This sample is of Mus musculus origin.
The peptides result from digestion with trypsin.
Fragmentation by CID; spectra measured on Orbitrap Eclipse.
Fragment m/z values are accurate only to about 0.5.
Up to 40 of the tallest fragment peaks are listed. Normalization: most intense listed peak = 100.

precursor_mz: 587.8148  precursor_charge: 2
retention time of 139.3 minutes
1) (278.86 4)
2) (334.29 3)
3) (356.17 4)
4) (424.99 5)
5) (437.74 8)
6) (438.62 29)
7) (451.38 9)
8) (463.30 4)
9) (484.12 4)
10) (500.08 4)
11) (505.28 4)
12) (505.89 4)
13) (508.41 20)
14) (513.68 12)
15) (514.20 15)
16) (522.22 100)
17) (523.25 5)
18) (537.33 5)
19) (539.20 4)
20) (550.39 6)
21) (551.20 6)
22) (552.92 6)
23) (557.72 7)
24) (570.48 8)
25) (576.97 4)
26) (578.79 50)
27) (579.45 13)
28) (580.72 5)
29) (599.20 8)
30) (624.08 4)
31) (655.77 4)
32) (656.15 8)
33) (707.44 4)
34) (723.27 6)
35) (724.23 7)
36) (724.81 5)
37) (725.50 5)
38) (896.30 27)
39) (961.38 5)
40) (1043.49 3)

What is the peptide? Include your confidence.
(+304.21)-SWFGNFI, 90%

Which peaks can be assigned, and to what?
550.39 [a2], 578.79 [parent-H2O²⁺], 707.44 [b3-H2O], 725.50 [b3], 896.30 [b5], 1043.49 [b6]

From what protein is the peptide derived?
Serine/threonine-protein kinase BRSK1 (Brsk1, Q5RJI5), residues 594 to 600 (other genes whose proteins hold it: 1).

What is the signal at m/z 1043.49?
It is b6 at m/z 1043.49: the first 6 residues (SWFGNF), charge 1+.